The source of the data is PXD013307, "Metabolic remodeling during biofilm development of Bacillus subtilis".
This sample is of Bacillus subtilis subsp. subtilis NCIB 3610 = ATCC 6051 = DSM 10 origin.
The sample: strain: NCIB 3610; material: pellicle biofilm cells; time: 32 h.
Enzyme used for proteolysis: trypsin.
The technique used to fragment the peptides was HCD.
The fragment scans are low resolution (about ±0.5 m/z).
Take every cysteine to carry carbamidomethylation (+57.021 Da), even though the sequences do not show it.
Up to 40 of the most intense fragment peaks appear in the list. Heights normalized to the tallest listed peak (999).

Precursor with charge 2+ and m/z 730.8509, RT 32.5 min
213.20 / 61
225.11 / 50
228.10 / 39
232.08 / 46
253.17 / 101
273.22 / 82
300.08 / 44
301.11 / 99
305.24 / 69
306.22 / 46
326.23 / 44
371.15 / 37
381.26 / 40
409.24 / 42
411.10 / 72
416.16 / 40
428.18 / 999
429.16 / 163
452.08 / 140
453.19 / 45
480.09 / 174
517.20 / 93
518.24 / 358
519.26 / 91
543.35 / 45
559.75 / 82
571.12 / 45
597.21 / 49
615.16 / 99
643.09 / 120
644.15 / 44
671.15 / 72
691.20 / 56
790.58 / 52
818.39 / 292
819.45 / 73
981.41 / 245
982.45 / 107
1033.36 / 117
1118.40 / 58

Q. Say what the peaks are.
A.
| m/z | ion |
|---|---|
| 232.08 | y2 +GR |
| 428.18 | y4 +PV |
| 543.35 | y5 +D |
| 671.15 | y6 +Q |
| 818.39 | y7 +F |
| 981.41 | y8 +Y |
| 1118.40 | y9 +H |
| 559.75 | y9++ |
| 228.10 | b3 +AGV |
| 480.09 | b5 +DH |
| 643.09 | b6 +Y |
| 1033.36 | b9 +FQD |
| 517.20 | b9++ |
| 411.10 | y4-NH3 |
| 452.08 | a5 |
| 615.16 | b11++ or a6 |
| 429.16 | y4 isotope |
| 644.15 | b6 isotope |
| 819.45 | y7 isotope |
| 982.45 | y8 isotope |

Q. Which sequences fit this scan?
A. AGVDHYFQDPVGR
Probability: 99%

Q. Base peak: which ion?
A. m/z: 428.18 | Ion: y4 | Description: the last 4 residues (PVGR), charge 1+